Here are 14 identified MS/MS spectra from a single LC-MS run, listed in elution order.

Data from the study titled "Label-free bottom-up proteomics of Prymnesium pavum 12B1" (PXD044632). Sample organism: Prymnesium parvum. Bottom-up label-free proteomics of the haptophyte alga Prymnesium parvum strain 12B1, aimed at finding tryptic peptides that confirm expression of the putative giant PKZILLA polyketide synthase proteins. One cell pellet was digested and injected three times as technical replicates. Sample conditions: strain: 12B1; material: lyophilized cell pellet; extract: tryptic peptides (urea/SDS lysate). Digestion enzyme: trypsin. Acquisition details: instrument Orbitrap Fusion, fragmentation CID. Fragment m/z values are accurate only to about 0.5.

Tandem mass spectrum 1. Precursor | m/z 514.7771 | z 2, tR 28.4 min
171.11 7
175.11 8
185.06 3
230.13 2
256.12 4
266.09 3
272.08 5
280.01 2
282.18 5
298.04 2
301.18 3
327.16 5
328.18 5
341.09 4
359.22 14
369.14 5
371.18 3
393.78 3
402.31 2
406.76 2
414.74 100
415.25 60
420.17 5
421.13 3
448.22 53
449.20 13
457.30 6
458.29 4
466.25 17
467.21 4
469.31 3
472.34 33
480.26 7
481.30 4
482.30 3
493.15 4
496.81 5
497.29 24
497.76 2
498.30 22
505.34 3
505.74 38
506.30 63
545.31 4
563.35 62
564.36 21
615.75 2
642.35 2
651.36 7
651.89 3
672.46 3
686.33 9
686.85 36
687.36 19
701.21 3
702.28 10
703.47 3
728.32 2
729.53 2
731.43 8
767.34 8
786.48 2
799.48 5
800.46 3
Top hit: EAPPAPPPPR (prob. 99%)
Residues whose order the peaks leave open: E1-A2, P4-A5
Assignments:
175.11  y1
369.14  y3
414.74  y8(2+)
448.22  b5-H2O or y4-H2O
466.25  y4 or b5
505.74  parent-H2O(2+)
563.35  y5
564.36  y5 13C
642.35  b7-H2O
731.43  y7

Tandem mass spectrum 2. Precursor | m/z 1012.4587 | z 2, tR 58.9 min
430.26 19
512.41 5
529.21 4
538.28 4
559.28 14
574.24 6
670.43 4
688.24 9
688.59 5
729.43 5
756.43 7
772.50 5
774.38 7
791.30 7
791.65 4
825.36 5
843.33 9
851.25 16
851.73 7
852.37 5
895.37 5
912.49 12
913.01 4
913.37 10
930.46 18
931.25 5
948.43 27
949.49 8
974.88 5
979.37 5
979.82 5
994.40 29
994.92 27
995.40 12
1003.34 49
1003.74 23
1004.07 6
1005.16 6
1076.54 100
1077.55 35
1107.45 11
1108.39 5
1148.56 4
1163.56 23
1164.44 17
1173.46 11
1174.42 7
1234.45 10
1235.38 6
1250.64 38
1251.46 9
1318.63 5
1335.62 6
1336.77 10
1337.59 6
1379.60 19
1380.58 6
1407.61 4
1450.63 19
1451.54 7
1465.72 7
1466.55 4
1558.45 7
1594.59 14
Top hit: SSASQLAESSPGAYEEPASR (prob. 99%)
Residues whose order the peaks leave open: S1-L6, G12-A13, P17-R20
Assignments:
430.26  y4
559.28  y5
574.24  b6
688.24  y6
756.43  b8-H2O
774.38  b8
843.33  b9-H2O
851.25  y7
930.46  b10-H2O
948.43  b10
949.49  b10 13C
979.37  y9
1003.34  parent-H2O(2+)
1076.54  y10
1077.55  y10 13C
1163.56  y11
1164.44  y11 13C
1173.46  b13
1174.42  b13 13C
1250.64  y12
1251.46  y12 13C
1318.63  b14-H2O
1379.60  y13
1380.58  y13 13C
1450.63  y14
1451.54  y14 13C
1465.72  b15
1466.55  b15 13C
1594.59  b16

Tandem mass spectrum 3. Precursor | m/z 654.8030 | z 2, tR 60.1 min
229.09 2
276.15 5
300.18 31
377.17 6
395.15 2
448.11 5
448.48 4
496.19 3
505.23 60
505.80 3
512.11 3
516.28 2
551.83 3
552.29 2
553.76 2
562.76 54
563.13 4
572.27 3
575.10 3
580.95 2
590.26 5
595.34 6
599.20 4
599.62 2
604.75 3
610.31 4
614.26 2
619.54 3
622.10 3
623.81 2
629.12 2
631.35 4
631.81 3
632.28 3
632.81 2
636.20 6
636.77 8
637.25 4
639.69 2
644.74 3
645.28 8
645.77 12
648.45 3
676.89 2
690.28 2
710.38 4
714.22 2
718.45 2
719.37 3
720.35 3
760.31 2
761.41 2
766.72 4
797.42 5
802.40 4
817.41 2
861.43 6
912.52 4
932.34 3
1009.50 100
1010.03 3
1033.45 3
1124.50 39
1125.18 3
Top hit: ALDPDSDFATTR (prob. 99%)
Residues whose order the peaks leave open: A1-L2, T11-R12
Assignments:
276.15  y2
300.18  b3
377.17  y3
505.23  y9(2+)
562.76  y10(2+)
595.34  y5
599.20  b6
645.77  parent-H2O(2+)
710.38  y6
714.22  b7
797.42  y7
861.43  b8
912.52  y8
932.34  b9
1009.50  y9
1033.45  b10
1124.50  y10

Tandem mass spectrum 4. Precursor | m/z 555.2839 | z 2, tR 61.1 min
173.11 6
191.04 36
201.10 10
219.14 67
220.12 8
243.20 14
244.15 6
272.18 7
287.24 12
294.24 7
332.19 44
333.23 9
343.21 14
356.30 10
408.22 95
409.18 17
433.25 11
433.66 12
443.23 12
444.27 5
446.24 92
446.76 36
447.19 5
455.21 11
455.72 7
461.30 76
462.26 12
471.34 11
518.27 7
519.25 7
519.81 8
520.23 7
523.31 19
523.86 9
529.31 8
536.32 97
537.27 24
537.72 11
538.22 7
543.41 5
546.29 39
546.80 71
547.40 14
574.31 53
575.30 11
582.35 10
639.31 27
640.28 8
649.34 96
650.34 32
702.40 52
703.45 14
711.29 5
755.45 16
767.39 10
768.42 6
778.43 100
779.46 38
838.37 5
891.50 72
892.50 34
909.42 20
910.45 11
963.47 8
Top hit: AFLEIQNM[Oxidation]K (prob. 99%)
Residues whose order the peaks leave open: none
Assignments:
191.04  a2
201.10  b2-H2O
219.14  b2
294.24  y2
332.19  b3
408.22  y3
409.18  y3 13C
433.25  a4
443.23  b4-H2O
446.24  y7(2+)
461.30  b4
462.26  b4 13C
518.27  y4-H2O
519.25  y4-NH3
519.81  y8(2+)
536.32  y4
537.27  y4 13C
546.29  parent-H2O(2+)
574.31  b5
575.30  b5 13C
649.34  y5
650.34  y5 13C
702.40  b6
703.45  b6 13C
778.43  y6
779.46  y6 13C
891.50  y7
892.50  y7 13C
963.47  b8

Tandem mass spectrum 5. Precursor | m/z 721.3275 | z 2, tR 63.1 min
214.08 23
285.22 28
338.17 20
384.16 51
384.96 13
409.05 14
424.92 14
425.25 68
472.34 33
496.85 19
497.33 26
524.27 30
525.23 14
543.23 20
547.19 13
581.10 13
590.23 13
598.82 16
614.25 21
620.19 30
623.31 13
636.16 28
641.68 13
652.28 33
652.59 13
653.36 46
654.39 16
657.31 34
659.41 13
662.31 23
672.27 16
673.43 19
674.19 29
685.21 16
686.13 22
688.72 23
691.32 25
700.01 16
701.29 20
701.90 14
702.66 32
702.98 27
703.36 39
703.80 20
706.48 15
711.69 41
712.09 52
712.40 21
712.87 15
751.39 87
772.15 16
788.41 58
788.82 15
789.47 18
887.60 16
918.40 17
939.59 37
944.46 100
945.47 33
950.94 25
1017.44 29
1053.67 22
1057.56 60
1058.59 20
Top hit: MAADNGMVQVSYR (prob. 99%)
Residues whose order the peaks leave open: M1-A2, A3-N5, G6-M7, Y12-R13
Assignments:
338.17  y2
425.25  y3
524.27  y4
525.23  y4 13C
543.23  b6-NH3
620.19  y11(2+)
652.28  y5
674.19  b7-NH3
691.32  b7
712.09  parent-H2O(2+)
751.39  y6
918.40  b9
939.59  y8
1017.44  b10

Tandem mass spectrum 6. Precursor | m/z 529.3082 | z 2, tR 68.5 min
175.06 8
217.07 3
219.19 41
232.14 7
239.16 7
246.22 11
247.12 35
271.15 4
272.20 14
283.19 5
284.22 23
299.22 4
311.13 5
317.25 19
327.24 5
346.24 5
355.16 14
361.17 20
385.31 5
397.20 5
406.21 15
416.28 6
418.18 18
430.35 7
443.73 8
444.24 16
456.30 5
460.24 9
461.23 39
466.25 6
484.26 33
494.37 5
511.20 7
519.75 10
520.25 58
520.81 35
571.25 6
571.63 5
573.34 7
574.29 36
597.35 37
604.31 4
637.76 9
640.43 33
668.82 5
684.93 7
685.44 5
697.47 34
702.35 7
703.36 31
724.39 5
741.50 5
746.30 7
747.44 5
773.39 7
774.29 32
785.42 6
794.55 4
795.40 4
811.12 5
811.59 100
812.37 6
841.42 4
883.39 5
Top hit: FVNGPLLAAR (prob. 99%)
Residues whose order the peaks leave open: F1-V2
Assignments:
175.06  y1
219.19  a2
246.22  y2
247.12  b2
272.20  y5(2+)
299.22  y3-H2O
317.25  y3
361.17  b3
406.21  y8(2+)
418.18  b4
430.35  y4
520.25  parent-H2O(2+)
640.43  y6
697.47  y7
724.39  b7-NH3
741.50  b7
795.40  b8-NH3
811.59  y8

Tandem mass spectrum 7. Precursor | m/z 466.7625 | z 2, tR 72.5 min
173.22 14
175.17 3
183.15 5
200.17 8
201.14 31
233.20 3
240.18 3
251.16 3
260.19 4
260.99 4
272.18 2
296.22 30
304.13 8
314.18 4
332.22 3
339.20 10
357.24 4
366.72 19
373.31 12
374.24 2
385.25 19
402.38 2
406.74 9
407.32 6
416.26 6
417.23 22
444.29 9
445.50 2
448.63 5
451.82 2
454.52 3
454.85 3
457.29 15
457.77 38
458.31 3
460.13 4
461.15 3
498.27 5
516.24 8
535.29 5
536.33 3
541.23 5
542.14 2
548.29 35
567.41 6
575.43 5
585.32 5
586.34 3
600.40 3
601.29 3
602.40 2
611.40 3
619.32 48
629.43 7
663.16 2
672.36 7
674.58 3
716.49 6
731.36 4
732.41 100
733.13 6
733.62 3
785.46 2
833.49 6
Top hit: VTIAMLER (prob. 99%)
Residues whose order the peaks leave open: none
Assignments:
173.22  a2
175.17  y1
183.15  b2-H2O
201.14  b2
296.22  b3-H2O
304.13  y2
314.18  b3
366.72  y6(2+)
385.25  b4
417.23  y3
457.77  parent-H2O(2+)
498.27  b5-H2O
516.24  b5
548.29  y4
611.40  b6-H2O
619.32  y5
629.43  b6
732.41  y6
833.49  y7

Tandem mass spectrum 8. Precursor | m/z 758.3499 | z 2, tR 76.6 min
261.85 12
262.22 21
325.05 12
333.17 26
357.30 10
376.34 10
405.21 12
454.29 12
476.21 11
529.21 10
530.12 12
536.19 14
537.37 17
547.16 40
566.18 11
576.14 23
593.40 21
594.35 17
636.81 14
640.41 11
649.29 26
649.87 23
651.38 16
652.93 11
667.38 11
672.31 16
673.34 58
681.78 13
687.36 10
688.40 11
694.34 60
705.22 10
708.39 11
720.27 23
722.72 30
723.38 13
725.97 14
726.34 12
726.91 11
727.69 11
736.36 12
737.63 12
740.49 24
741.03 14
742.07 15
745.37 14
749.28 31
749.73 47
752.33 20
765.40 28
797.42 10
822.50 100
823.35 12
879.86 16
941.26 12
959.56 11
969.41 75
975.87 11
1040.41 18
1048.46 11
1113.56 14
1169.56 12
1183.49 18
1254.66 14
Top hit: AFQEAFGGGGGGFASR (prob. 99%)
Residues whose order the peaks leave open: G12-F13, S15-R16
Assignments:
262.22  y2
333.17  y3
476.21  b4
529.21  b5-H2O
537.37  y5
547.16  b5
594.35  y6
649.29  y14(2+)
651.38  y7
694.34  b6
708.39  y8
722.72  y15(2+)
723.38  a7
749.73  parent-H2O(2+)
765.40  y9
822.50  y10
823.35  y10 13C
969.41  y11
1040.41  y12
1169.56  y13
1183.49  b13
1254.66  b14

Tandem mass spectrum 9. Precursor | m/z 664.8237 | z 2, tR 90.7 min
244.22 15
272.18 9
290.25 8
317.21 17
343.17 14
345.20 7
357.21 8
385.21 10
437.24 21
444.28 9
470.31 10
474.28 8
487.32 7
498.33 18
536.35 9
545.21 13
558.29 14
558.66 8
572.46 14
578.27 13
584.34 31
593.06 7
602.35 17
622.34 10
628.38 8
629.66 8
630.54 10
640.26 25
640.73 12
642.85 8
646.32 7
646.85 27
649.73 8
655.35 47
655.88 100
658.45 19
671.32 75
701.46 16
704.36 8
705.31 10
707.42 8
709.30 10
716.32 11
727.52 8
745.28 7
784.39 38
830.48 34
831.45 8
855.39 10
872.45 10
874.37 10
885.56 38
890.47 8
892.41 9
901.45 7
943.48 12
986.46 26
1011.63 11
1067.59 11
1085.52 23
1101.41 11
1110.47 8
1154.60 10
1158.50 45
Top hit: VAGDTTLSFFDR (prob. 99%)
Residues whose order the peaks leave open: V1-A2
Assignments:
272.18  y2-H2O
290.25  y2
343.17  b4
437.24  y3
444.28  b5
545.21  b6
584.34  y4
640.26  b7-H2O
655.88  parent-H2O(2+)
658.45  b7
671.32  y5
745.28  b8
784.39  y6
874.37  b9-H2O
885.56  y7
892.41  b9
986.46  y8
1101.41  y9
1154.60  b11
1158.50  y10

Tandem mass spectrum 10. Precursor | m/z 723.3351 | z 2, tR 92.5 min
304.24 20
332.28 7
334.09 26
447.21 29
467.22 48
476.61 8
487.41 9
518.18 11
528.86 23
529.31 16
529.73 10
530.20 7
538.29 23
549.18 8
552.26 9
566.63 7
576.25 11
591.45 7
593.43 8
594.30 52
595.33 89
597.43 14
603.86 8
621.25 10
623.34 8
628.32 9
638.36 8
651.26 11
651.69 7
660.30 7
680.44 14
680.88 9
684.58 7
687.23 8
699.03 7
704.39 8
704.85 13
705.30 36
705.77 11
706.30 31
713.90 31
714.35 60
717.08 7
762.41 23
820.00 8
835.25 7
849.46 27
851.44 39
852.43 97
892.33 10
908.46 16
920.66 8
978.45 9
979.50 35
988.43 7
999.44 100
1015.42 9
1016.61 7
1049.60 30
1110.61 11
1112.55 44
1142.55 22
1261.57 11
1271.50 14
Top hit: GFELFQEGAYER (prob. 99%)
Residues whose order the peaks leave open: G1-F2, Q6-E7
Assignments:
304.24  y2
334.09  b3
447.21  b4
467.22  y3
538.29  y4
576.25  b5-H2O
594.30  b5
595.33  y5
621.25  y10(2+)
704.39  b6-H2O
714.35  parent-H2O(2+)
851.44  b7
852.43  y7
908.46  b8
979.50  b9
999.44  y8
1112.55  y9
1142.55  b10
1271.50  b11

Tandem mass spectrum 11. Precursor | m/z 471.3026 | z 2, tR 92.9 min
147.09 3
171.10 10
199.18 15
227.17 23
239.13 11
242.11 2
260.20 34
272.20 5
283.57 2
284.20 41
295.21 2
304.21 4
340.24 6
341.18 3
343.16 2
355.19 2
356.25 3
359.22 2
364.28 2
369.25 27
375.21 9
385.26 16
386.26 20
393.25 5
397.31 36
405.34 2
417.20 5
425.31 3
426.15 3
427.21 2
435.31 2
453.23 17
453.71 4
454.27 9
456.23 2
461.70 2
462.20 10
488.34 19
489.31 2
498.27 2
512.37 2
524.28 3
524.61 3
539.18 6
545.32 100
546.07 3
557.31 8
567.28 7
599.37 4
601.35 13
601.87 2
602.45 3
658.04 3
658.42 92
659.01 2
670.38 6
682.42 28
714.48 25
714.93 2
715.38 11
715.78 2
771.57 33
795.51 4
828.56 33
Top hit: IGIIGLDIK (prob. 99%)
Residues whose order the peaks leave open: none
Assignments:
147.09  y1
171.10  b2
260.20  y2
284.20  b3
369.25  a4
375.21  y3
386.26  y7(2+)
397.31  b4
462.20  parent-H2O(2+)
488.34  y4
489.31  y4 13C
545.32  y5
567.28  b6
658.42  y6
682.42  b7
771.57  y7
795.51  b8
828.56  y8

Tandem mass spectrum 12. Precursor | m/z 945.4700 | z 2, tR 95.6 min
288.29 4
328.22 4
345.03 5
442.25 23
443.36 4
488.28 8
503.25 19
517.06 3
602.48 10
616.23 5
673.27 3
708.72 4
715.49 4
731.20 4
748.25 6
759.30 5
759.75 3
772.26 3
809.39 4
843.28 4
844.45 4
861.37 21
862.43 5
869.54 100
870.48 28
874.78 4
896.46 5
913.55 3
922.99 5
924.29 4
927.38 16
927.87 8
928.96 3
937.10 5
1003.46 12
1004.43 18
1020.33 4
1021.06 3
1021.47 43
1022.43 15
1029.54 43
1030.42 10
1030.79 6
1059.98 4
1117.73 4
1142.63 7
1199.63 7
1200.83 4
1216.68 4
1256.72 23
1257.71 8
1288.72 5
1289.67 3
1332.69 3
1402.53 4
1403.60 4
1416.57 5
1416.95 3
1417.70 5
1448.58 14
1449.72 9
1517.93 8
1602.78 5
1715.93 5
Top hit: AAMVTC[Carbamidomethyl]GGLC[Carbamidomethyl]PGLNSIIR (prob. 99%)
Residues whose order the peaks leave open: A1-V4, P11-G12, S15-I16
Assignments:
288.29  y2
488.28  y4
602.48  y5
616.23  b6-H2O
673.27  b7-H2O
715.49  y6
748.25  b8
759.30  y14(2+)
843.28  b9-H2O
861.37  b9
862.43  b9 13C
869.54  y8
870.48  y8 13C
1003.46  b10-H2O
1004.43  b10-NH3
1021.47  b10
1022.43  b10 13C
1029.54  y9
1030.42  y9 13C
1142.63  y10
1199.63  y11
1256.72  y12
1257.71  y12 13C
1288.72  b13
1289.67  b13 13C
1402.53  b14
1416.57  y13
1517.93  y14
1602.78  b16
1715.93  b17

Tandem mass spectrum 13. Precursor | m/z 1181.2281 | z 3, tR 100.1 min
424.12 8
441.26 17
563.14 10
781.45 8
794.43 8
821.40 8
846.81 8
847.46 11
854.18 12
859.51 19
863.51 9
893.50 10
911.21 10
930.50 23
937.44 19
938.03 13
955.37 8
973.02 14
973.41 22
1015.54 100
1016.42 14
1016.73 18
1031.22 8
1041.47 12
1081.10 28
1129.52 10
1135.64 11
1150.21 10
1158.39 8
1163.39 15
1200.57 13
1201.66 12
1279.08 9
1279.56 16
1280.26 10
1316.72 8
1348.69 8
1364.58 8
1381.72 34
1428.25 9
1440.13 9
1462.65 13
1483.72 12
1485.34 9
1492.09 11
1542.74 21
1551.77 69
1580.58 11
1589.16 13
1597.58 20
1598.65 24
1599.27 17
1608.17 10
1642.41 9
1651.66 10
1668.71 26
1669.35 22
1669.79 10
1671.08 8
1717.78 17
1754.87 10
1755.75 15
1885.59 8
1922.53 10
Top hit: ANAALPMSDNPEGLSEAPTNTLFGQPASANAATGQK (prob. 90%)
Residues whose order the peaks leave open: A1-A4, P6-N10, P11-L14, S15-E16, P18-N20, L22-F23, G24-Q25, P26-A27, S28-K36
Assignments:
441.26  b5
781.45  y16(2+)
847.46  y9
937.44  y19(2+)
973.41  y20(2+)
1015.54  y11
1016.42  y11 13C
1041.47  b21(2+)
1081.10  y22(2+)
1200.57  y13
1201.66  y13 13C
1279.56  y26(2+)
1364.58  b14-NH3
1381.72  b14
1428.25  y29-H2O(2+)
1597.58  b16
1608.17  y32(2+)
1651.66  b17-NH3
1668.71  b17

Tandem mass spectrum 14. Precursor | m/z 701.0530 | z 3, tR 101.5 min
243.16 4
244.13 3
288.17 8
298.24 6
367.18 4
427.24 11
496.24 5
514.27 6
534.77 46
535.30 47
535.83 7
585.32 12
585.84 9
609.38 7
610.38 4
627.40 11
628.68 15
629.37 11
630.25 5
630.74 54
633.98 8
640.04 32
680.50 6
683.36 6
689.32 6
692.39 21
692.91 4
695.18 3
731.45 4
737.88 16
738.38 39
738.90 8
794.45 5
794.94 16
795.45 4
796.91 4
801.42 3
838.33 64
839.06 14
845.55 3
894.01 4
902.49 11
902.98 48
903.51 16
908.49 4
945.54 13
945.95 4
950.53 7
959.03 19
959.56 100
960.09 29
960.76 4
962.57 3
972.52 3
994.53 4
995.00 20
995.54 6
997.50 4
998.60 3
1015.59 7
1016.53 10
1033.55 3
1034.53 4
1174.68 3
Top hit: LALESIAFSTPPSKLEELR (prob. 99%)
Residues whose order the peaks leave open: A7-F8, P11-E17, L18-R19
Assignments:
288.17  y2
298.24  b3
427.24  b4
496.24  b5-H2O
514.27  b5
535.30  y9(2+)
585.32  y10(2+)
609.38  b6-H2O
610.38  b6-H2O 13C
627.40  b6
628.68  y11(2+)
640.04  y17(3+)
738.38  y13(2+)
794.45  y14(2+)
838.33  y15(2+)
845.55  b8
902.49  y16(2+)
959.03  y17(2+)
995.00  y18(2+)
1015.59  b10-H2O
1033.55  b10